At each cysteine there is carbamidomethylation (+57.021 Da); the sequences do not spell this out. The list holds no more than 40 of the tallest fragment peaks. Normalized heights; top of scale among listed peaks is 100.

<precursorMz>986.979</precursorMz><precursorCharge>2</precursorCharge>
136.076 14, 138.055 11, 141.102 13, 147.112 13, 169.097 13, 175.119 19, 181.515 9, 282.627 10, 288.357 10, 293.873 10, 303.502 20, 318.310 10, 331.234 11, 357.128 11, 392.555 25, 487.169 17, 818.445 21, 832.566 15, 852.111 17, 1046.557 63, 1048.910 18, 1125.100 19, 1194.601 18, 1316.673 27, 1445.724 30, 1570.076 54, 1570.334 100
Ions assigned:
147.112  y1 +K
331.234  y3 +AL
818.445  y7
1046.557  y9 +ID
1316.673  y12 +GNV
1445.724  y13 +E
169.097  b2 +AP
141.102  a2
Top candidate: APTEEEGNVIDNLMEALK
How sure: probable, 90%
Modifications: none
Theoretical neutral mass: 1971.9459 Da
Intensity explained: 32%
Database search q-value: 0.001
Neutral mass: 1971.943 Da

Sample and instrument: Species sampled: Schistosoma mansoni. Sample conditions: material: esophageal fragment; time: adult, 45 days after mouse infection. Digestion: trypsin.